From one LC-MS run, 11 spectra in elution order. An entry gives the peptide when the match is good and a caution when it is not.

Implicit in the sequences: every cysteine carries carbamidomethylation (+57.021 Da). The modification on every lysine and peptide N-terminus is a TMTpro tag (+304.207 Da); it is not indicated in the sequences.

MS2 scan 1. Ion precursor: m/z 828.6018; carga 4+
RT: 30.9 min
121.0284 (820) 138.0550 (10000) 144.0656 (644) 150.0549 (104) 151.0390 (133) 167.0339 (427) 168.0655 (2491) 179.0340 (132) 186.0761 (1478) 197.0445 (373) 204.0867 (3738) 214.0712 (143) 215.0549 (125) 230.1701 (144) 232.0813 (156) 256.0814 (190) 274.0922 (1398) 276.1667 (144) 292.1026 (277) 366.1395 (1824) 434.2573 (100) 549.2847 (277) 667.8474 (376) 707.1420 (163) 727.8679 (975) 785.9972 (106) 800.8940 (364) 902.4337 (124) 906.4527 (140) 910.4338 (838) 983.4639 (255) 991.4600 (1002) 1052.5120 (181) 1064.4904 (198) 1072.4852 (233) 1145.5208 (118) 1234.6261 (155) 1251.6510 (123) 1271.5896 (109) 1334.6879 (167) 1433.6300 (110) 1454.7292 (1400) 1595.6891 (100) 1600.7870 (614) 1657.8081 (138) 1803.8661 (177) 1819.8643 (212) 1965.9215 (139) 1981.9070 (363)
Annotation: [(138.0550, "oxonium HexNAc fragment"), (204.0867, "oxonium HexNAc"), (168.0655, "oxonium HexNAc-2H2O"), (366.1395, "oxonium HexHexNAc"), (186.0761, "oxonium HexNAc-H2O"), (1454.7292, "Y1"), (274.0922, "oxonium NeuAc-H2O"), (991.4600, "Y4(2+)"), (727.8679, "Y1(2+)"), (910.4338, "Y3(2+)"), (144.0656, "oxonium HexNAc fragment"), (1600.7870, "Y1+Fuc"), (800.8940, "Y1+Fuc(2+)"), (1981.9070, "Y4"), (292.1026, "oxonium NeuAc"), (549.2847, "b2"), (1072.4852, "Y5(2+)"), (1819.8643, "Y3"), (1803.8661, "Y2+Fuc"), (276.1667, "y2"), (1657.8081, "Y2"), (902.4337, "Y2+Fuc(2+)"), (1251.6510, "Y0"), (434.2573, "b1")]
Sequence: EDALN[Glycan:HexNAc4Hex5Fuc1NeuAc1]ETR (confidence 90%)
Intensity explained: 85%
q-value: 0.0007

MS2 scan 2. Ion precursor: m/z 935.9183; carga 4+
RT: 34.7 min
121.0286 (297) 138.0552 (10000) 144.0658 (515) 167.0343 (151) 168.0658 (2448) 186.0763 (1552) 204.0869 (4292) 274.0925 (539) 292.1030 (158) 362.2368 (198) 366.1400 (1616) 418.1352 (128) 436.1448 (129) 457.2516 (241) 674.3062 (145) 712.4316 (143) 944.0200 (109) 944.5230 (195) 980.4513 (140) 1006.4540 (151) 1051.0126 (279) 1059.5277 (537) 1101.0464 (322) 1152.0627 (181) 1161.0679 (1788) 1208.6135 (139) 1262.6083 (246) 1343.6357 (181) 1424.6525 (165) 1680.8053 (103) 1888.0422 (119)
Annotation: [(138.0552, "oxonium HexNAc fragment"), (204.0869, "oxonium HexNAc"), (168.0658, "oxonium HexNAc-2H2O"), (1161.0679, "Y1(2+)"), (366.1400, "oxonium HexHexNAc"), (186.0763, "oxonium HexNAc-H2O"), (1059.5277, "Y0(2+)"), (144.0658, "oxonium HexNAc fragment"), (1262.6083, "Y2(2+)"), (457.2516, "y4"), (362.2368, "b1"), (1343.6357, "Y3(2+)"), (1424.6525, "Y4(2+)"), (1006.4540, "y9"), (674.3062, "y6"), (712.4316, "b5")]
Sequence: GPPGVNGTQGFQGCPGQR with an N-glycan of about 1623 Da, composition not settled (confidence 90%)

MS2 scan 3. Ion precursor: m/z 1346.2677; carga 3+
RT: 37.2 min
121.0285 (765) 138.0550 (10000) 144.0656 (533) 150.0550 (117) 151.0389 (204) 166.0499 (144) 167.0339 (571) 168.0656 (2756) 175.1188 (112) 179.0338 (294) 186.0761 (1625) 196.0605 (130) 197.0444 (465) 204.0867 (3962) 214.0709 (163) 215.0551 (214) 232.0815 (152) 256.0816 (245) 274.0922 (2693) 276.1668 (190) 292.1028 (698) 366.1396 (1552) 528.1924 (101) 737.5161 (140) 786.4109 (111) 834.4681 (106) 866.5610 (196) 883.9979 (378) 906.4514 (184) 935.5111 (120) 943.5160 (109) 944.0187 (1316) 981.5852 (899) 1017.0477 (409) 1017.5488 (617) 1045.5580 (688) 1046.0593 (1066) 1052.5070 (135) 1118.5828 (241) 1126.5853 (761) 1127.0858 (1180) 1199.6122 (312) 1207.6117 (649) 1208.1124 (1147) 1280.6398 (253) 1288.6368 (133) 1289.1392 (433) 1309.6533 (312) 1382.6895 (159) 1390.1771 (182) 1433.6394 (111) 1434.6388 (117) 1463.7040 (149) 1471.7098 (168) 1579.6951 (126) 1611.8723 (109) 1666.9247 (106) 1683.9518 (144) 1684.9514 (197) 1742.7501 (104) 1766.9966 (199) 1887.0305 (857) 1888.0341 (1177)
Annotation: [(138.0550, "oxonium HexNAc fragment"), (204.0867, "oxonium HexNAc"), (168.0656, "oxonium HexNAc-2H2O"), (274.0922, "oxonium NeuAc-H2O"), (186.0761, "oxonium HexNAc-H2O"), (366.1396, "oxonium HexHexNAc"), (944.0187, "Y1(2+)"), (1127.0858, "Y3(2+) isotope"), (1888.0341, "Y1 isotope"), (1208.1124, "Y4(2+) isotope"), (1046.0593, "Y2(2+) isotope"), (981.5852, "b3"), (1887.0305, "Y1"), (1126.5853, "Y3(2+)"), (292.1028, "oxonium NeuAc"), (1045.5580, "Y2(2+)"), (1207.6117, "Y4(2+)"), (1017.5488, "Y1+Fuc(2+) isotope"), (144.0656, "oxonium HexNAc fragment"), (1289.1392, "Y5(2+) isotope"), (1017.0477, "Y1+Fuc(2+)"), (1118.5828, "Y2+Fuc(2+)"), (1684.9514, "Y0 isotope"), (866.5610, "b2"), (276.1668, "y2"), (1683.9518, "Y0"), (737.5161, "b1"), (1288.6368, "Y5(2+)"), (175.1188, "y1"), (528.1924, "oxonium Hex2HexNAc")]
Sequence: KEDALN[Glycan:HexNAc4Hex5Fuc1NeuAc2]ETR selected as M+2 (confidence 90%)
Intensity explained: 84%
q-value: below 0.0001

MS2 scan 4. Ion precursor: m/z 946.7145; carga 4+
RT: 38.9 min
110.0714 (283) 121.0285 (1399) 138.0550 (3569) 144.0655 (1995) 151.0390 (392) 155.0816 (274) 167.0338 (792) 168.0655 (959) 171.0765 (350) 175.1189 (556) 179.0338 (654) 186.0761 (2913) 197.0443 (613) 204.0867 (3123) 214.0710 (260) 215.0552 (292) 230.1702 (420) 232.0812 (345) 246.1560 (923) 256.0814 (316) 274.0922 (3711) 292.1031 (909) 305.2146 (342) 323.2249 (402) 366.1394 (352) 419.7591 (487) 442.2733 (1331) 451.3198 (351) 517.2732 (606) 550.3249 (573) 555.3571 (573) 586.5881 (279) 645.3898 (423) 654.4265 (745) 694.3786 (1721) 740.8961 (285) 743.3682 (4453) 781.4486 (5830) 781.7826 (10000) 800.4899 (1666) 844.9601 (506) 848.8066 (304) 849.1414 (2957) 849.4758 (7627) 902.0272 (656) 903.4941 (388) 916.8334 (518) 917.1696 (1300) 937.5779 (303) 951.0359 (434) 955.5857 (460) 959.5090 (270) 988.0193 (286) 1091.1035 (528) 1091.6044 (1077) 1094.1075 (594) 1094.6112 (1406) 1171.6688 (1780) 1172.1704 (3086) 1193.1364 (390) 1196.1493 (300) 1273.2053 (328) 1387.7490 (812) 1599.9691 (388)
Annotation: [(781.7826, "Y0(3+) isotope"), (849.4758, "Y1(3+) isotope"), (781.4486, "Y0(3+)"), (743.3682, "y7"), (274.0922, "oxonium NeuAc-H2O"), (138.0550, "oxonium HexNAc fragment"), (204.0867, "oxonium HexNAc"), (1172.1704, "Y0(2+) isotope"), (849.1414, "Y1(3+)"), (186.0761, "oxonium HexNAc-H2O"), (144.0655, "oxonium HexNAc fragment"), (1171.6688, "Y0(2+)"), (694.3786, "y10(2+)"), (800.4899, "b9(2+)"), (442.2733, "b1"), (168.0655, "oxonium HexNAc-2H2O"), (246.1560, "y2"), (292.1031, "oxonium NeuAc"), (1387.7490, "y10"), (654.4265, "b3"), (517.2732, "y5"), (555.3571, "b2"), (175.1189, "y1"), (844.9601, "y13(2+)"), (419.7591, "b5-H2O(2+)"), (955.5857, "b6"), (951.0359, "y15(2+)"), (645.3898, "internal PKD"), (1599.9691, "b9"), (366.1394, "oxonium HexHexNAc"), (305.2146, "cleaved tag"), (1273.2053, "Y1(2+)"), (937.5779, "b6-H2O"), (110.0714, "imm. H")]
Sequence: HLVTTVPKDPEAAEAR with O-linked sugar of composition HexNAc2Hex1NeuAc3 (+1441.498 Da) (unlocalised) (confidence 90%)

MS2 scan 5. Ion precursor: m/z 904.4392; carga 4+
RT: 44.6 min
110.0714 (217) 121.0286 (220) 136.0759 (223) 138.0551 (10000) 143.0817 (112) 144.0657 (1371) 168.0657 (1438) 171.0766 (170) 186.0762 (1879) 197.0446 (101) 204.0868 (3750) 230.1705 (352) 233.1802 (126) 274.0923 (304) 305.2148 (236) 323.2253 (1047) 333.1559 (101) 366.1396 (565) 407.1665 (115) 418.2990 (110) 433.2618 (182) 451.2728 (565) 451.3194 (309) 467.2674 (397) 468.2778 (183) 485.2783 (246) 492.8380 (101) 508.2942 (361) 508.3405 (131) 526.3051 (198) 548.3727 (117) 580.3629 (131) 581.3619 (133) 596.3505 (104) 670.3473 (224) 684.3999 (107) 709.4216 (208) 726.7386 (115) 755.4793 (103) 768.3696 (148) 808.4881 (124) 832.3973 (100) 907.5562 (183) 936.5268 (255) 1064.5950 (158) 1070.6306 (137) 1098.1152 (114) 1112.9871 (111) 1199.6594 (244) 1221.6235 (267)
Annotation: [(138.0551, "oxonium HexNAc fragment"), (204.0868, "oxonium HexNAc"), (186.0762, "oxonium HexNAc-H2O"), (168.0657, "oxonium HexNAc-2H2O"), (144.0657, "oxonium HexNAc fragment"), (366.1396, "oxonium HexHexNAc"), (451.3194, "y1"), (1199.6594, "Y1(2+)"), (305.2148, "cleaved tag"), (136.0759, "imm. Y"), (110.0714, "imm. H"), (580.3629, "y2"), (1098.1152, "Y0(2+)"), (418.2990, "b1"), (684.3999, "b3")]
Sequence: LEHLYLNN[Glycan:HexNAc3Hex5]NSIEK (confidence 90%)
Intensity explained: 73%
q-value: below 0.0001

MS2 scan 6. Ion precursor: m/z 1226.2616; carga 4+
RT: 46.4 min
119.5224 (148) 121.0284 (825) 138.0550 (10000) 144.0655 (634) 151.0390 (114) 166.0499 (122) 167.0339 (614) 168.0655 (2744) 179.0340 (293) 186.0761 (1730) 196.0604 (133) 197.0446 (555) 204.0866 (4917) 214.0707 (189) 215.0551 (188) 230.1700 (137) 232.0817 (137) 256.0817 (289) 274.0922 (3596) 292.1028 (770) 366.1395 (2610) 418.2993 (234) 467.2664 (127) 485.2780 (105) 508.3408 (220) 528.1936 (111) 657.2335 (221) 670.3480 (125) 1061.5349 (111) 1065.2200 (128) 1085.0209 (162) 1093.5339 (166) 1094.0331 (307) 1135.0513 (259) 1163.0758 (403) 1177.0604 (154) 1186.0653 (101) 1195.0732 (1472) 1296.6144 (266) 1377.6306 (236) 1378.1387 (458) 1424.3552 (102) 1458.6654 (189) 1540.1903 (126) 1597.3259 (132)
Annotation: none made
Sequence: no peptide assigned

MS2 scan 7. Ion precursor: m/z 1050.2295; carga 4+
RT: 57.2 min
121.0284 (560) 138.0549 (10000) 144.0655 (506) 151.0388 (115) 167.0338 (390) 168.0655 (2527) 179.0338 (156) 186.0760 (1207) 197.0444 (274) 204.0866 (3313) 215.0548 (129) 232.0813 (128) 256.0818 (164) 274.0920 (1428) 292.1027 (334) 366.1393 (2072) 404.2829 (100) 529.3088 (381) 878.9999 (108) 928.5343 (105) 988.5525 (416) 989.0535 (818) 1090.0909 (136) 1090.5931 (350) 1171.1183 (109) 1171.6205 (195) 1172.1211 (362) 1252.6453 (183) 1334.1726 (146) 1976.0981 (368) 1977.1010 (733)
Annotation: none made
Sequence: no peptide assigned

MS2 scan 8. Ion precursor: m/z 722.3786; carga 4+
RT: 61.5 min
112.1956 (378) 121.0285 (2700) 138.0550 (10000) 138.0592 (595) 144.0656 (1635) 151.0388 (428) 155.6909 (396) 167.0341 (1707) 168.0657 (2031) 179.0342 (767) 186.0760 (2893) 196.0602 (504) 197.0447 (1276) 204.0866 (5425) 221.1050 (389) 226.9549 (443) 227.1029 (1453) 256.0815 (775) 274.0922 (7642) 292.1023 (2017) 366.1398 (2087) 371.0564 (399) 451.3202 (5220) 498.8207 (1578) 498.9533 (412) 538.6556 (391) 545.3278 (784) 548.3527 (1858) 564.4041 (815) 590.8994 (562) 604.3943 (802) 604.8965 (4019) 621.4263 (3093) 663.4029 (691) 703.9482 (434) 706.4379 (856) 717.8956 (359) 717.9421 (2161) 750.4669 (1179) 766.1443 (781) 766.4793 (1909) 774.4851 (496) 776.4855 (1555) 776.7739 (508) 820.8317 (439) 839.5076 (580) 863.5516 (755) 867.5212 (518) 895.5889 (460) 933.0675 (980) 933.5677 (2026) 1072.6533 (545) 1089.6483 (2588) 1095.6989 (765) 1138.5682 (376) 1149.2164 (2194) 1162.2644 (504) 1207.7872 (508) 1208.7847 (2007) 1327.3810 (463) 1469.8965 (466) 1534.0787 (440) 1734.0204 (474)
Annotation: [(138.0550, "oxonium HexNAc fragment"), (274.0922, "oxonium NeuAc-H2O"), (204.0866, "oxonium HexNAc"), (451.3202, "y1"), (621.4263, "y3"), (186.0760, "oxonium HexNAc-H2O"), (1089.6483, "y7"), (366.1398, "oxonium HexHexNAc"), (168.0657, "oxonium HexNAc-2H2O"), (933.5677, "Y0(2+) isotope"), (292.1023, "oxonium NeuAc"), (144.0656, "oxonium HexNAc fragment"), (776.4855, "b5"), (227.1029, "internal PE"), (750.4669, "y4"), (933.0675, "Y0(2+)"), (564.4041, "y2"), (604.3943, "y3-NH3"), (545.3278, "y7(2+)"), (863.5516, "y5"), (663.4029, "b4")]
Sequence: SATVIPEIEGIK plus O-linked sugar of composition HexNAc2Hex2NeuAc1 (+1021.360 Da), site not determined (confidence 90%)

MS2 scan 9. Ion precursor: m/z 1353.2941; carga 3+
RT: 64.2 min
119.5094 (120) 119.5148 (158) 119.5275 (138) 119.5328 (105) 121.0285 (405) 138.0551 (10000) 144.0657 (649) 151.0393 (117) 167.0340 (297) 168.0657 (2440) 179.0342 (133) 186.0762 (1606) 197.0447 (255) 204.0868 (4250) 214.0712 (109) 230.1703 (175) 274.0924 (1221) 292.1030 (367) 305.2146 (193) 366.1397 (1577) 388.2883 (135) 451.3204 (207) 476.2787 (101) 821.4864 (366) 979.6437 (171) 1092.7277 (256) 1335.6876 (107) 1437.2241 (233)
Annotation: none made
Sequence: unidentified

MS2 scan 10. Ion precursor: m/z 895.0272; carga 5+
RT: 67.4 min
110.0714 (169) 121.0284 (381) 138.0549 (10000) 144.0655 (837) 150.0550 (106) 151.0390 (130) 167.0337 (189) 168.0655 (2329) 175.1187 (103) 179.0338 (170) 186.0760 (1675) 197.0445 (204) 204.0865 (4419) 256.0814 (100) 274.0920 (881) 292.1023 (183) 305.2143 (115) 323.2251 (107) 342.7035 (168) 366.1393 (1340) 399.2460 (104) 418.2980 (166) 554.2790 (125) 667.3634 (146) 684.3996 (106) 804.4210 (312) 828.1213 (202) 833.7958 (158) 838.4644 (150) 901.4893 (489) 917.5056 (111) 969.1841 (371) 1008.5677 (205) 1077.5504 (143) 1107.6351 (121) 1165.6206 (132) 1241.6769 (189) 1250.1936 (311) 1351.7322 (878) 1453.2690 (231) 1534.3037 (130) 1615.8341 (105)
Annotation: [(138.0549, "oxonium HexNAc fragment"), (204.0865, "oxonium HexNAc"), (168.0655, "oxonium HexNAc-2H2O"), (186.0760, "oxonium HexNAc-H2O"), (366.1393, "oxonium HexHexNAc"), (1351.7322, "Y1(2+)"), (144.0655, "oxonium HexNAc fragment"), (901.4893, "Y1(3+)"), (969.1841, "Y2(3+)"), (804.4210, "y6"), (1250.1936, "Y0(2+)"), (1453.2690, "Y2(2+)"), (1008.5677, "b7"), (110.0714, "imm. H"), (418.2980, "b1"), (833.7958, "Y0(3+)"), (838.4644, "b5"), (667.3634, "y5"), (1165.6206, "y9"), (1534.3037, "Y3(2+)"), (554.2790, "y4"), (1107.6351, "b8"), (305.2143, "cleaved tag"), (917.5056, "y7"), (175.1187, "y1")]
Sequence: LGSFEGLVNLTFIHLQHNR plus an N-glycan near 1972 Da; its composition is open (confidence 90%)

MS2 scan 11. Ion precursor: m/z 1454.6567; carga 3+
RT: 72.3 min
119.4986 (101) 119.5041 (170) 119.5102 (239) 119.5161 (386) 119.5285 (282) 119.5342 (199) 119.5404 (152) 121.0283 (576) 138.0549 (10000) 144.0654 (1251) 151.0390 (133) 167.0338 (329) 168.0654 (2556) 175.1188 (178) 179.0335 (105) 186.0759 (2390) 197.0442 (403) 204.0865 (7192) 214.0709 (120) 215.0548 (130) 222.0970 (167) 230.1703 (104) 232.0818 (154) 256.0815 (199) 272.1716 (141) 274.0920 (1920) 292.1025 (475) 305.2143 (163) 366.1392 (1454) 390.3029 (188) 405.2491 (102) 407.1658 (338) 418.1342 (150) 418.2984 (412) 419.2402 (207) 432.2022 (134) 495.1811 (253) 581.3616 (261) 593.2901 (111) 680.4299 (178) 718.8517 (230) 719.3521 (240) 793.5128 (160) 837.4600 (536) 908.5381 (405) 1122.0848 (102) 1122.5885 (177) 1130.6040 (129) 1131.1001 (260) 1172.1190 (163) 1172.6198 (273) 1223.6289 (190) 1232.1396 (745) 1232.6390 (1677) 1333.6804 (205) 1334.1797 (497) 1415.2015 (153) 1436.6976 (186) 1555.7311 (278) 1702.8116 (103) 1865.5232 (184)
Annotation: [(138.0549, "oxonium HexNAc fragment"), (204.0865, "oxonium HexNAc"), (168.0654, "oxonium HexNAc-2H2O"), (186.0759, "oxonium HexNAc-H2O"), (1232.6390, "Y1(2+) isotope"), (366.1392, "oxonium HexHexNAc"), (144.0654, "oxonium HexNAc fragment"), (1232.1396, "Y1(2+)"), (837.4600, "y7"), (1334.1797, "Y2(2+) isotope"), (418.2984, "b1"), (908.5381, "b5"), (581.3616, "b2"), (1131.1001, "Y0(2+) isotope"), (419.2402, "y3"), (1333.6804, "Y2(2+)"), (390.3029, "a1"), (680.4299, "b3"), (175.1188, "y1"), (305.2143, "cleaved tag"), (793.5128, "b4"), (272.1716, "y2"), (1130.6040, "Y0(2+)")]
Sequence: IYVLDGTQNDTAFVFPR carrying about 2102 Da of N-glycan of unsettled composition (confidence 90%)

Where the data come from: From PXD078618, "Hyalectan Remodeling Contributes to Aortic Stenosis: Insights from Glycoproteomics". Sample source (organism): Homo sapiens. Cleavage enzyme: trypsin. Mass spectrometer: Orbitrap Ascend. Fragmentation method: HCD.